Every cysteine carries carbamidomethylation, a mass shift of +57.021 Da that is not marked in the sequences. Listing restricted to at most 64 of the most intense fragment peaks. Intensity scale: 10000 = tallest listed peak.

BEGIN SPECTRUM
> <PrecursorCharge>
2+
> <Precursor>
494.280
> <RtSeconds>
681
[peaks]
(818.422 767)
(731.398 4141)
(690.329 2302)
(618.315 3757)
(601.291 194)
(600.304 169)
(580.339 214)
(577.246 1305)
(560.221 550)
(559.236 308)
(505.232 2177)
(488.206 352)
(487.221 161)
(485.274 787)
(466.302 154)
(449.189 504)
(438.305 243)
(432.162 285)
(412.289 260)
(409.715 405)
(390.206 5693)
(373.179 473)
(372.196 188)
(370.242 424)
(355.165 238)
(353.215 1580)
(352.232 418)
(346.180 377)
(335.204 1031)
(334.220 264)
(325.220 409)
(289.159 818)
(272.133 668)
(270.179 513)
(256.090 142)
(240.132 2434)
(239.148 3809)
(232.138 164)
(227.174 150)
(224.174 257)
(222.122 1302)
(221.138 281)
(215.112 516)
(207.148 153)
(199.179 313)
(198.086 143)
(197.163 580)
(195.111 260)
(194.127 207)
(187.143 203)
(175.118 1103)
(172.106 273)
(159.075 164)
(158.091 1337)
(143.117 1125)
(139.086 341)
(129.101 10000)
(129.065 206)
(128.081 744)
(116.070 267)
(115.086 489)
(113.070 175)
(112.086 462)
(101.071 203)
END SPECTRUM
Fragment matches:
- a1+, 101.071
- imm R-NH3, 112.086
- y1-NH3+, 158.091
- int(TG), 159.075
- y1+, 175.118
- int(IL-CO), 199.179
- y2-NH3+, 215.112
- int(IL), 227.174
- y2+, 232.138
- b2-H2O+, 239.148
- b2-NH3+, 240.132
- y3-NH3+, 272.133
- y3+, 289.159
- b3-H2O+, 352.232
- b3-NH3+, 353.215
- b3+, 370.242
- y4-H2O+, 372.196
- y4-NH3+, 373.179
- y4+, 390.206
- b4-NH3+, 466.302
- p-H2O++, 485.274
- y5-H2O+, 487.221
- y5-NH3+, 488.206
- y5+, 505.232
- b5-H2O+, 580.339
- y6-H2O+, 600.304
- y6-NH3+, 601.291
- y6+, 618.315
- y7+, 731.398
Peptide: QKILDTGGR (high)
Elemental formula: C41H74N14O14 | Bond coverage: 7 of 8 | Taxon: Streptomyces coelicolor | Measured neutral mass: 986.545 Da | Order not shown by the fragments: Q1-K2
Probably co-isolated: GIKIQCGGR, charge 2, m/z 494.77; its peaks: b4+ 412.289, y4+ 449.189, y5+ 577.246, y6+ 690.329, y7+ 818.422

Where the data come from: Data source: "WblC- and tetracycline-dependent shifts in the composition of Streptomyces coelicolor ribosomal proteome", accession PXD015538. Biological source: Streptomyces coelicolor A3(2). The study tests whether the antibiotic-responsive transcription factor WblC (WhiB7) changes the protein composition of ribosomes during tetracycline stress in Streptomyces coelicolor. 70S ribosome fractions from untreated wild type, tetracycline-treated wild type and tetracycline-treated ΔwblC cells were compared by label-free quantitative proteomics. Sample conditions: strain: A3(2); material: 70S ribosome fraction; genotype: wild type; treatment: untreated. Protease: trypsin. Instrument and fragmentation method: Q Exactive, HCD.